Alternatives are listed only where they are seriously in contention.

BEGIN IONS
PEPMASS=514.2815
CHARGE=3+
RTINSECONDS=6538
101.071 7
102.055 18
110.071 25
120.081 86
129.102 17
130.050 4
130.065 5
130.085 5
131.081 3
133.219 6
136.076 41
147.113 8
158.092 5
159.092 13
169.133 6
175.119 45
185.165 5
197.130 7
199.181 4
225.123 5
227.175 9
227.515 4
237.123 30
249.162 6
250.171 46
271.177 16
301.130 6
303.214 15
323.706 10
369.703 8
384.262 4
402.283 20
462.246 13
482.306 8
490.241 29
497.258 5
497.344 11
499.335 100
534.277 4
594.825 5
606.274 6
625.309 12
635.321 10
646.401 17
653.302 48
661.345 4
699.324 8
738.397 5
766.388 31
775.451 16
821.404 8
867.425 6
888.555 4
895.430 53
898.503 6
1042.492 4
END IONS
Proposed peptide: [-18.0106]-ELQHYIEFPVKR (75%)
Measured neutral mass: 1539.823 Da
Ion assignments: 101.071 -> Q immonium, 102.055 -> E immonium, 110.071 -> H immonium, 120.081 -> F immonium, 136.076 -> Y immonium, 158.092 -> y1-NH3, 175.119 -> y1, 197.130 -> a2, 225.123 -> b2, 250.171 -> y4 2+, 301.130 -> int HY, 303.214 -> y2, 323.706 -> y5 2+, 402.283 -> y3, 462.246 -> a4, 482.306 -> y4-NH3, 490.241 -> b4, 499.335 -> y4, 594.825 -> y9 2+, 625.309 -> a5, 646.401 -> y5, 653.302 -> b5, 738.397 -> a6, 766.388 -> b6, 775.451 -> y6, 895.430 -> b7, 1042.492 -> b8

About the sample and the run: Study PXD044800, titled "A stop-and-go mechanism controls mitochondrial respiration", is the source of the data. Material from Saccharomyces cerevisiae was analysed. Experimental condition: material: mitochondria. Proteins were subjected to digestion with trypsin. Mass spectrometer: Orbitrap Exploris 480.